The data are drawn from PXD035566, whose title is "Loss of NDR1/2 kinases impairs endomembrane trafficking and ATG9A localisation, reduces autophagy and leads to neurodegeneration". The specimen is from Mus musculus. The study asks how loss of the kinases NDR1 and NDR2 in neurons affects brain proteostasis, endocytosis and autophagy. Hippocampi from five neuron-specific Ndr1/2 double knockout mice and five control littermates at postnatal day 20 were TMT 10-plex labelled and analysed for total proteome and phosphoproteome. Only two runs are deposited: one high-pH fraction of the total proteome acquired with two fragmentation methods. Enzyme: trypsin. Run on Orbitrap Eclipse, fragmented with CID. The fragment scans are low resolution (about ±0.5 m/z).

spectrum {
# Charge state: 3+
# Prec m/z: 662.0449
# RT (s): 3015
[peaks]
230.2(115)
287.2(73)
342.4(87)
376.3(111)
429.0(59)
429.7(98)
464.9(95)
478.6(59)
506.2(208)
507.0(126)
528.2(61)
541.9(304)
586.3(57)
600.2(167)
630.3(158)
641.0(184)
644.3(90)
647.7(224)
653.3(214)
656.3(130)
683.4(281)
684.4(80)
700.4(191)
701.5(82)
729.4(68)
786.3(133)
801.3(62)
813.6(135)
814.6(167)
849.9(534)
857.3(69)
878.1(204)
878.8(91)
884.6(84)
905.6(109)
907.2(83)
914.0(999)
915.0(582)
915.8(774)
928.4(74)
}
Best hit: (+229.16)-GPGSEEAATAALPARK(+229.16)
Assignment confidence: 99%
Molecular formula: C80[13C]8H148N22[15N]2O27
Calculated monoisotopic mass: 1983.1155 Da
Error: -1.3 ppm
Matched intensity: 40%
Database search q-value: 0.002
Taxon: Mus musculus
Precursor neutral mass: 1983.113 Da
Explained peaks: {"y15 2+": 849.9, "b10-H2O 2+": 541.9, "y4-NH3": 683.4, "b9-H2O 2+": 506.2, "y4": 700.4, "y10 2+": 600.2, "y5": 813.6, "b6": 786.3, "precursor-H2O 3+": 656.3, "y1": 376.3, "b8 2+": 464.9, "y6": 884.6, "y4 iso1": 701.5, "y4-NH3 iso1": 684.4, "b8": 928.4, "b1": 287.2, "b7": 857.3, "y12 2+": 729.4, "y14 2+": 801.3, "b4": 528.2, "y7 2+": 478.6}